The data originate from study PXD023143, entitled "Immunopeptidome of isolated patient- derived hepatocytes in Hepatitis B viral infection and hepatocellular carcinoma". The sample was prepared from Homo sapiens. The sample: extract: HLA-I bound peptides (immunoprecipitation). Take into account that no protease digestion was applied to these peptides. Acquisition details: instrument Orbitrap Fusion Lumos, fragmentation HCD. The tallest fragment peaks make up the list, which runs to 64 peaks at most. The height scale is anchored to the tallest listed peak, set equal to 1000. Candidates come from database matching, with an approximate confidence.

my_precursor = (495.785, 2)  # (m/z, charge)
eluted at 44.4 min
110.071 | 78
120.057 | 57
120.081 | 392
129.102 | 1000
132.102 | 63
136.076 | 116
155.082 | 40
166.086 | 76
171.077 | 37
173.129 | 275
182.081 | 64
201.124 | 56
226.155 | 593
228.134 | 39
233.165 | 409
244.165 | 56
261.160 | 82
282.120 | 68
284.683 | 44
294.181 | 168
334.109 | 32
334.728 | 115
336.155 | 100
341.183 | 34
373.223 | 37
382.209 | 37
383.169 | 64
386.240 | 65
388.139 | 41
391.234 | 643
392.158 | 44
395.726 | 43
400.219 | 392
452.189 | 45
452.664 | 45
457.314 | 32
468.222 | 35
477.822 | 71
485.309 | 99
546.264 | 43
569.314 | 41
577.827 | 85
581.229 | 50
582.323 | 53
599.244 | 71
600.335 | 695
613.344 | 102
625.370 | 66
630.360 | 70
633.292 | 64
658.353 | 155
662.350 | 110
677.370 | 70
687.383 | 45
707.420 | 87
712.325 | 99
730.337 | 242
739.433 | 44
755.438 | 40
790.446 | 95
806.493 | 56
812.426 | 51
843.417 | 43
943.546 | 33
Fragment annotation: b6 = 600.335; y3 = 391.234; internal-KGVD = 400.219; Imm-F = 120.081; a2 = 173.129; y2 = 294.181; y6 = 662.350; b5 = 485.309; y7 = 790.446; y1 = 166.086; b4 = 386.240; b2 = 201.124; b6-H2O = 582.323; y7++ = 395.726; y3-H2O = 373.223; internal-DPK = 341.183; a5 = 457.314
Best match: SLKGVDPKF (confidence 99%)
Modified residues: none
Formula: C46H75N11O13
Share of listed intensity explained: 40%
Bond coverage: 7 of 8
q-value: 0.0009
Observed mass: 989.555 Da
Order taken from the database: S1-L2